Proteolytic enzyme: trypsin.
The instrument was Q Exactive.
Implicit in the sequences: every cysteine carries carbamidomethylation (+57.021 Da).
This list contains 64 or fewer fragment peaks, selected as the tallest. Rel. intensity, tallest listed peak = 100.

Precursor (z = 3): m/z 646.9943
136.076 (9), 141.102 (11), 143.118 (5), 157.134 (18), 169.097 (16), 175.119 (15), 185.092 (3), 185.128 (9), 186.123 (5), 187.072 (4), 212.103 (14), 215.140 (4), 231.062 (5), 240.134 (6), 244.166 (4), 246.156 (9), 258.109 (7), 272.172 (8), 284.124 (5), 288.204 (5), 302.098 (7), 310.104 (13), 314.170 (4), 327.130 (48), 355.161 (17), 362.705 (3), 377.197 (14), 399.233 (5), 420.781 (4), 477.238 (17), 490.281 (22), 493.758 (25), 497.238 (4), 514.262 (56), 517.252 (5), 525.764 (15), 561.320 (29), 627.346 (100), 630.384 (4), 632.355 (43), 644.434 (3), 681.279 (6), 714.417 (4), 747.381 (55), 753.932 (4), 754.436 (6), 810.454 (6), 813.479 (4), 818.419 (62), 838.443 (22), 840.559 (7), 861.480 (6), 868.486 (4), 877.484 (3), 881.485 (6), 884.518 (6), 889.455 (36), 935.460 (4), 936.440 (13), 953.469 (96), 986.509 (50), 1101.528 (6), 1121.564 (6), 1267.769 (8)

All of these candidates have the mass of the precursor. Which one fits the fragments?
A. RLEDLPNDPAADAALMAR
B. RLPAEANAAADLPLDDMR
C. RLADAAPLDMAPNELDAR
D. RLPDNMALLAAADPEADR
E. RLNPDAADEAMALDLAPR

A, peptide RLEDLPNDPAADAALMAR.

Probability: 99%
Peak identities: y(1) (175.119) | y(2) (246.156) | y(3) (377.197) | y(4) (490.281) | y(5) (561.320) | y(6) (632.355) | y(7) (747.381) | y(8) (818.419) | y(9) (889.455) | y(10) (986.509) | y(10)++ (493.758) | y(11) (1101.528) | b(3) (399.233) | b(4) (514.262) | b(5) (627.346) | b(6)++ (362.705) | b(7) (838.443) | b(8) (953.469) | b(8)++ (477.238) | b(9)++ (525.764) | b(10) (1121.564) | b(4)-NH3 (497.238) | b(8)-H2O (935.460) | b(8)-NH3 (936.440) | b(9)-NH3++ (517.252) | PA-CO internal (141.102) | AL-CO internal (157.134) | PA internal (169.097) | AL internal (185.128) | AD internal (187.072) | PN internal (212.103) | PAA internal (240.134) | AAD internal (258.109) | DPA internal (284.124) | PND internal (327.130) | DPAA internal (355.161)